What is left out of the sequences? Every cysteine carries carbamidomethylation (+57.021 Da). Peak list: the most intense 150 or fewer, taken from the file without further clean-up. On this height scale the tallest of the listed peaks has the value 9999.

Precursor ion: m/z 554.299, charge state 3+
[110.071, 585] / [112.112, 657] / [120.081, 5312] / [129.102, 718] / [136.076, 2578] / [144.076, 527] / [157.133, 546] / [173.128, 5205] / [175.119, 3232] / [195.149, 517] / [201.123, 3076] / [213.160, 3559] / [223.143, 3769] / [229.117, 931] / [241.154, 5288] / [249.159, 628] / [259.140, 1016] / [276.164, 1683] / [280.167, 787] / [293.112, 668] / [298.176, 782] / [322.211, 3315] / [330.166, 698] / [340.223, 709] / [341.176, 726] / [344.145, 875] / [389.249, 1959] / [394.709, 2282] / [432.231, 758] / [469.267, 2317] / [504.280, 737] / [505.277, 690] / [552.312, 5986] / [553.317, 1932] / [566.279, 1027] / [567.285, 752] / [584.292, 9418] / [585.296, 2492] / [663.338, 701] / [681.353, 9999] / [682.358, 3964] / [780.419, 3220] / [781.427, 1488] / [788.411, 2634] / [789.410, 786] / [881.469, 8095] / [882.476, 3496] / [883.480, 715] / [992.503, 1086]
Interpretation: (+26.02)-LTVEDPVTVEYITR (0.90)
Mods: an acetaldehyde adduct on the N-terminus; Calculated monoisotopic mass: 1659.8720 Da; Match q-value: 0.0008; Order not fixed by the main ion series: L1-T2
Assignments: 175.119 (y(1)) | 276.164 (y(2)) | 389.249 (y(3)) | 552.312 (y(4)) | 341.176 (y(5)++) | 241.154 (b(2)) | 340.223 (b(3)) | 469.267 (b(4)) | 584.292 (b(5)) | 681.353 (b(6)) | 780.419 (b(7)) | 881.469 (b(8)) | 259.140 (y(2)-NH3) | 432.231 (y(7)-H2O++) | 223.143 (b(2)-H2O) | 322.211 (b(3)-H2O) | 566.279 (b(5)-H2O) | 663.338 (b(6)-H2O) | 112.112 (a(1)) | 213.160 (a(2)) | 173.128 (TV-CO internal) | 201.123 (TV internal) | 229.117 (VE internal) | 280.167 (PVT-H2O internal) | 293.112 (EY internal) | 298.176 (PVT internal) | 330.166 (TVE internal) | 344.145 (VED internal) | 136.076 (immonium Y) | 553.317 (y(4) 13C) | 567.285 (b(5)-H2O 13C) | 585.296 (b(5) 13C) | 682.358 (b(6) 13C) | 781.427 (b(7) 13C) | 882.476 (b(8) 13C) | 883.480 (b(8) 13C2)

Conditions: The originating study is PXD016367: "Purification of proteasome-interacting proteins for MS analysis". Source species: Homo sapiens. Conditions of this sample: strain: HCT116; material: cells; genotype: PSMD6-EGFP-3xFLAG knock-in (homozygous); treatment: formaldehyde cross-linking 0.2%; extract: anti-FLAG pull-down, FLAG peptide elution. The protease used was trypsin. Instrument: Q Exactive; fragmentation: HCD.